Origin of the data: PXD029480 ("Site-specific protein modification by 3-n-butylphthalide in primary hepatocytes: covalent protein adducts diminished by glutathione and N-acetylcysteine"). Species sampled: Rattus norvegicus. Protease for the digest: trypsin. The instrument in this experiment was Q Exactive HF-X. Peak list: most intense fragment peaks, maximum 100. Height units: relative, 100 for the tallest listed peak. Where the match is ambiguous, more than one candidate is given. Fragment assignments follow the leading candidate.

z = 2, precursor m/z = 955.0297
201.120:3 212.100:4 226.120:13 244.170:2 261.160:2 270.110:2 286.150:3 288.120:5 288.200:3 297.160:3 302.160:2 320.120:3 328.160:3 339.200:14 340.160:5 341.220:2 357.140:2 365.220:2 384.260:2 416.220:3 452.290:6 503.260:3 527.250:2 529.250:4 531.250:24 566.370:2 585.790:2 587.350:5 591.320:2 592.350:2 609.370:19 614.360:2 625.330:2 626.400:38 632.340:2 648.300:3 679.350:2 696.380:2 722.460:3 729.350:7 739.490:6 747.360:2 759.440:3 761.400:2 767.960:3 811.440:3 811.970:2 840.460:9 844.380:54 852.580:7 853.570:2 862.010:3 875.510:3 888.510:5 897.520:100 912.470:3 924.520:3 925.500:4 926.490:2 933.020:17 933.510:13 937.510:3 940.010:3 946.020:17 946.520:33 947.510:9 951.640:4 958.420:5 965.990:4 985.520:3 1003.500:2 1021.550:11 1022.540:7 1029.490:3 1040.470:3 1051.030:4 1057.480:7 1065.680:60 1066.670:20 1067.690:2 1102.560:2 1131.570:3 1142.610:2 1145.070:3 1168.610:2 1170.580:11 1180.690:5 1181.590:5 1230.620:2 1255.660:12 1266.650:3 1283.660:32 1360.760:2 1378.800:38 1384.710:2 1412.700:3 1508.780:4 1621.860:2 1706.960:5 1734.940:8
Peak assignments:
y2	288.200
y5	626.400
y6	739.490
y7	852.580
y8	951.640
y9	1065.680
y10	1180.690
y12	1378.800
y13(2+)	767.960
y15(2+)	862.010
y16(2+)	897.520
b3	288.120
b5	531.250
b7	729.350
b8	844.380
b9	958.420
b10	1057.480
b10(2+)	529.250
b11	1170.580
b11(2+)	585.790
b12	1283.660
b14	1508.780
b15	1621.860
b15(2+)	811.440
b16	1734.940
y3-NH3	384.260
y5-NH3	609.370
y6-NH3	722.460
y13-NH3(2+)	759.440
y16-H2O(2+)	888.510
b3-H2O	270.110
b4-H2O	357.140
b10-NH3	1040.470
b12-NH3	1266.650
a5	503.260
a12	1255.660
precursor-H2O(2+)	946.020
precursor-NH3(2+)	946.520
PQ internal	226.120
LIPQ internal	452.290
PTDNV internal	527.250
Sequence: DATSRPTDNVLIPQLIR [99%]
PTMs: none | Mass error: +1.0 ppm | Explained intensity: 70% | Cleavages seen: 14 of 16 | Protein: SEC63 homolog, protein translocation regulator (Sec63, A0A8I5ZYJ9) | Residues: 263-279 | Neutral mass: 1908.045 Da | Residues whose order the peaks leave open: P6-T7, P13-Q14